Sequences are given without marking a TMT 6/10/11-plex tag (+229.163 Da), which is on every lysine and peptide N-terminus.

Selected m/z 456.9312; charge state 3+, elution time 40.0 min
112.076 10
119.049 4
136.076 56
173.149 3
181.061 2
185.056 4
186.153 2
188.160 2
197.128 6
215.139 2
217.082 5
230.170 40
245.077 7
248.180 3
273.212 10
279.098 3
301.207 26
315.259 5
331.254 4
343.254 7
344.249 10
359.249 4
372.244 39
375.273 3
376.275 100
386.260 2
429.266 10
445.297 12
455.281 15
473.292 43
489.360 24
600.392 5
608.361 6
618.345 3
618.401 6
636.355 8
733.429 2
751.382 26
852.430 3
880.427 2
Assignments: y1 +K 376.275, y2 +I 489.360, y3 +E 618.401, y4 +D 733.429, b1 +A 301.207, b2 +A 372.244, b3 +T 473.292, b4 +Y 636.355, b5 +D 751.382, b6 +E 880.427, y1-NH3 359.249, y3-H2O 600.392, b3-H2O 455.281, b4-H2O 618.345, a1 273.212, a2 344.249, a3 445.297, a4 608.361, a6 852.430, internal DE-CO 217.082, internal DE 245.077, internal YD 279.098, Y immonium 136.076, intact tag 230.170
Best hit: AATYDEIK, probability 0.99
PTMs: only the fixed ones
Calculated mass: 1367.7702 Da
Matched intensity: 87%
Cleavages seen: 7 of 7
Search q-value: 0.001
Stretches of unproven order: none

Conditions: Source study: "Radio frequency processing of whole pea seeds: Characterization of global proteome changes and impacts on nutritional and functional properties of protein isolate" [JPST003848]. Organism: Lathyrus oleraceus subsp. oleraceus. The sample: material: seed protein isolate. For digestion, trypsin was used. Peptides were fragmented with HCD and the spectra were recorded on Q Exactive.